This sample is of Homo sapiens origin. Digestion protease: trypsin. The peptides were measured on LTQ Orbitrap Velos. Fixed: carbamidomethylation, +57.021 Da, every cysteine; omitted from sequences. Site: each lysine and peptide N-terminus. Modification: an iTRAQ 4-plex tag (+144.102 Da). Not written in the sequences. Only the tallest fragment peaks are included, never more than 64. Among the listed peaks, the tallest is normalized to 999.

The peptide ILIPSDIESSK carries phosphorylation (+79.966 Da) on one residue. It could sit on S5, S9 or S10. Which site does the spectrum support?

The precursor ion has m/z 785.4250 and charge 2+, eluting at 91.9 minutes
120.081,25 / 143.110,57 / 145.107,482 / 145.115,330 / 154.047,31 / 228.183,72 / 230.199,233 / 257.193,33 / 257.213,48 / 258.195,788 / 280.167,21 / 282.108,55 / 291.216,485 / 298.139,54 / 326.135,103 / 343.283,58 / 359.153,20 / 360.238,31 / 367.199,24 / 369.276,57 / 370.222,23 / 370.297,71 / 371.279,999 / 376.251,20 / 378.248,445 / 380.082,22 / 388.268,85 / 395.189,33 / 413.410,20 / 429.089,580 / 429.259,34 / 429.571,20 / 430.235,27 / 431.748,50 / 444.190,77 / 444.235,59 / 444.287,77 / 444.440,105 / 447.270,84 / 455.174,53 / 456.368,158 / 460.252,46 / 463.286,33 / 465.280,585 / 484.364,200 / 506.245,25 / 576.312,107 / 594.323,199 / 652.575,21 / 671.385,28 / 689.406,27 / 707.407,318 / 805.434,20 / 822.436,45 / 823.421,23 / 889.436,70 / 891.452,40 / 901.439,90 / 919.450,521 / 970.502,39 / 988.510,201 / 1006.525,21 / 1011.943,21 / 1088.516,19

Modification at S5 explains y3 at 465.280, y4 at 594.323 and y5 at 707.407; modification at S9 does not. The site that agrees with y2 at 378.248, y3 at 465.280 and y5 at 707.407 is S5 and not S10. ILIPS(ph)DIESSK, modified at S5.

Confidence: 99%
Ions assigned:
- y1, 291.216
- y2, 378.248
- y3, 465.280
- y4, 594.323
- y5, 707.407
- y6, 822.436
- b1, 258.195
- b2, 371.279
- b3, 484.364
- y2-H2O, 360.238
- y3-H2O, 447.270
- y4-H2O, 576.312
- y7-H3PO4, 891.452
- y8-H3PO4, 988.510
- a1, 230.199
- a2, 343.283
- a3, 456.368